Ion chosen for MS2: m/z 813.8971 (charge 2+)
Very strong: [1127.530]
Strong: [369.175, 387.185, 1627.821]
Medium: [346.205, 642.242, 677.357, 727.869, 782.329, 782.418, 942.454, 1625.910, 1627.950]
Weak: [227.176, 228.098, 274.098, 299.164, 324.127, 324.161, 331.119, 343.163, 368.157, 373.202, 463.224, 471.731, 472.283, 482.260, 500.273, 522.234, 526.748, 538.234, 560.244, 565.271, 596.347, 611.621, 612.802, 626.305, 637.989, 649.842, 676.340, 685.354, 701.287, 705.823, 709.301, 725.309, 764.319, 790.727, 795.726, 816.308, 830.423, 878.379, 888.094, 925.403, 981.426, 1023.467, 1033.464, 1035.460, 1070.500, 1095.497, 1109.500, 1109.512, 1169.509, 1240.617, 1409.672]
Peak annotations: y3 346.205, y5 596.347, y7 782.418, y8 942.454, y8^2+ 471.731, y9 1070.500, y10 1127.530, y11 1240.617, y12^2+ 677.357, y13^2+ 727.869, b4 387.185, b5 500.273, b7 685.354, b13 1409.672, y8-NH3 925.403, y9-H2O^2+ 526.748, y10-H2O 1109.512, b4-H2O 369.175, b5-H2O 482.260, int LI 227.176
Putative peptide: GDTLIGQC[+57.0215]ADHLQAK
Reliability: almost certain, 99%
Runners-up: none found
PTMs: carbamidomethylation on C8; Theoretical neutral mass: 1625.7832 Da; Intensity explained: 48%; Cleavages seen: 10 of 14; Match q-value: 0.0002; From protein: Nesprin-1 (SYNE1, Q8NF91); Residues: 3987-4001; Organism: Homo sapiens; Observed mass: 1625.780 Da; Order taken from the database: G1-D2, A9-D10, H11-L12, A14-K15

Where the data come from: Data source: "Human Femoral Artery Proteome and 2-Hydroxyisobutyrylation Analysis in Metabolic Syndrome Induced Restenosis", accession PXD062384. Taxon: Homo sapiens. Peptides were generated by digestion with trypsin. MS used: timsTOF Pro. Fragment peaks have been charge-reduced to 1+ wherever their charge could be determined.